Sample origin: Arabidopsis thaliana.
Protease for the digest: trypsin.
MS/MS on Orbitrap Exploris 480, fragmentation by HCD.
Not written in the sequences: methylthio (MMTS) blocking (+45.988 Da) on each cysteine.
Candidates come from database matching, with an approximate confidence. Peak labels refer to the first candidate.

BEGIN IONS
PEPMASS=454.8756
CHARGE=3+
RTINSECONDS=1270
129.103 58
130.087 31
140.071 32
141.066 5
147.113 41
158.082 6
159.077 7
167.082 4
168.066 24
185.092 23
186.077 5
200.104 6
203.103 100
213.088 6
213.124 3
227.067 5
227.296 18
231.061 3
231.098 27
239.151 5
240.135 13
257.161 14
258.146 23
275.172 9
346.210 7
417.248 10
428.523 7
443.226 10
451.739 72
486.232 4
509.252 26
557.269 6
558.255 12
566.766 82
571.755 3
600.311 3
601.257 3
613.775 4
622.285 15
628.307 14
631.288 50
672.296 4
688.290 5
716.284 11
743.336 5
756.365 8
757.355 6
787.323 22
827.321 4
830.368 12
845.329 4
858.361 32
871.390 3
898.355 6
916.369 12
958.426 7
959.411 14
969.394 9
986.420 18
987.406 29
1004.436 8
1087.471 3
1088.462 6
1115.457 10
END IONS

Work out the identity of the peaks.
[(147.11, "y1 +K"), (275.17, "y2 +Q"), (346.21, "y3 +A"), (417.25, "y4 +A"), (451.74, "y8^2"), (509.25, "y9^2 +D"), (566.77, "y10^2 +D"), (631.29, "y11^2 +E"), (231.10, "b2 +TE"), (688.29, "b6"), (129.10, "y1-H2O"), (130.09, "y1-NH3"), (257.16, "y2-H2O"), (258.15, "y2-NH3"), (443.23, "y8-NH3^2"), (558.26, "y10-NH3^2"), (622.29, "y11-H2O^2"), (213.09, "b2-H2O"), (203.10, "a2"), (200.10, "internal-AQ"), (231.06, "internal-DD"), (486.23, "internal-AREE")]

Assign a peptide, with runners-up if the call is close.
1. TEDDAREEAAQK - 99%